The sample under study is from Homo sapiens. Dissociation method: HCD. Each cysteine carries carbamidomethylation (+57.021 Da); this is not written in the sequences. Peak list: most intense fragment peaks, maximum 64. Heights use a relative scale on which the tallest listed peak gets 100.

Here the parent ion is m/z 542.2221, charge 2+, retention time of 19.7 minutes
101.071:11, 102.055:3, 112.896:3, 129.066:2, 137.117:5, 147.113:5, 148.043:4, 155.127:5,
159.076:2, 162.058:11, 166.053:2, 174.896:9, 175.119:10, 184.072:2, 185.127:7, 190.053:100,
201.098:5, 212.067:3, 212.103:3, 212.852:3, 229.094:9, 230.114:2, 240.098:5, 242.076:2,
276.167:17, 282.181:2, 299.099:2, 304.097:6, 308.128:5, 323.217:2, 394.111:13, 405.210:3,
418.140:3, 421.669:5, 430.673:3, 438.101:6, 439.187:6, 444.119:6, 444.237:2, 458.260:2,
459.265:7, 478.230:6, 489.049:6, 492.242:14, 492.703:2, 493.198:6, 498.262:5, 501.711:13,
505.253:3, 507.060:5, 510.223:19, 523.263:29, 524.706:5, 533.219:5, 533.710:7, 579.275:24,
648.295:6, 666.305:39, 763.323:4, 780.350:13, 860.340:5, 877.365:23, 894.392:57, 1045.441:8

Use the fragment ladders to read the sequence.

A precursor at m/z 542.2221 with charge 2+ means a neutral mass of 1082.430 Da.

Start at 19.018 (water plus a proton) and follow the y series from the C-terminus:
y1 175.119: +156.101 = R
y2 276.167: +101.048 = T
y3 405.210: +129.043 = E
y4 492.242: +87.032 = S
y5 579.275: +87.033 = S
y6 666.305: +87.030 = S
y7 780.350: +114.045 = N
y8 894.392: +114.042 = N
The last y ion falls 189.04 short of MH+, which corresponds to M(+15.99) with the terminal +42.01

b-ion series, N-terminus onward, starting at 1.007 (a proton):
b1 190.053: +189.046 = M(+15.99) with the terminal +42.01
b2 304.097: +114.044 = N
b3 418.140: +114.043 = N

Match = (ac)-M(ox)NNSSSETR, mass (calc.) = 1082.430 Da.

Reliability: near certain
Identified fragments:
175.119	y1
276.167	y2
405.210	y3
492.242	y4
579.275	y5
666.305	y6
780.350	y7
894.392	y8
190.053	b1
304.097	b2
418.140	b3
648.295	y6-18
763.323	y7-17
877.365	y8-17
439.187	y8-17(2+)
240.098	b2-64
162.058	a1
510.223	p-64(2+)
533.219	p-18(2+)
533.710	p-17(2+)
201.098	int(NN-28)
229.094	int(NN)
102.055	imm E